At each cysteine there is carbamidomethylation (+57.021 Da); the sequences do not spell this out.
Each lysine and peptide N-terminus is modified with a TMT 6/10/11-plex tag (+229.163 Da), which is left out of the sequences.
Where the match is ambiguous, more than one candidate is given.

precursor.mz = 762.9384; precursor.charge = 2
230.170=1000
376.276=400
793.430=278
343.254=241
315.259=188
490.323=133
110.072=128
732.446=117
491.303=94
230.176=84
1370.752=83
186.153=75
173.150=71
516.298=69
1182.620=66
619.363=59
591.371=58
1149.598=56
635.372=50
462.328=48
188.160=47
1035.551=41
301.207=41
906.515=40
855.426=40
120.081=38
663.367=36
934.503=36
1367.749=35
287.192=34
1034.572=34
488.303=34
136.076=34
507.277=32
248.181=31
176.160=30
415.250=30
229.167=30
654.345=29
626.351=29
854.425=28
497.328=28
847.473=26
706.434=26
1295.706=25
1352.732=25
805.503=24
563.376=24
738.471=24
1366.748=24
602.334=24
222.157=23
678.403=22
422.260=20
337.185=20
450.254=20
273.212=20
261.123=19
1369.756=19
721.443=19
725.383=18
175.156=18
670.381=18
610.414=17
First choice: LFTSDLQDK
Confidence in the match: 0.99
PTMs: only the fixed ones | Precursor mass error: +1.4 ppm | Source protein: Nucleoporin Nup37 (NUP37, Q8NFH4) | Residues: 106-114 | Order not fixed by the main ion series: none
Peak assignments: {"F immonium": 120.081, "cleaved tag": 230.170, "a(1)": 315.259, "b(1)": 343.254, "y(1)": 376.276, "a(2)": 462.328, "b(2)": 490.323, "y(2)": 491.303, "a(3)": 563.376, "b(3)": 591.371, "y(3)-NH3": 602.334, "y(3)": 619.363, "b(4)": 678.403, "y(4)": 732.446, "b(5)": 793.430, "y(5)": 847.473, "b(6)": 906.515, "y(6)": 934.503, "b(7)": 1034.572, "y(7)": 1035.551, "b(8)": 1149.598, "y(8)": 1182.620}
Looks chimeric with: GYGFAEYMK (2+), giving b(2) 450.254, b(3) 507.277, b(4) 654.345, y(3) 670.381, b(5) 725.383, b(6) 854.425

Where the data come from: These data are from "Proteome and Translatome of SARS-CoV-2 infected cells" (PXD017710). Taxon: Homo sapiens. Conditions of this sample: run type: fraction series; material: cells; fraction: 5. Enzyme: trypsin. Instrument: Q Exactive HF (fragmentation by HCD).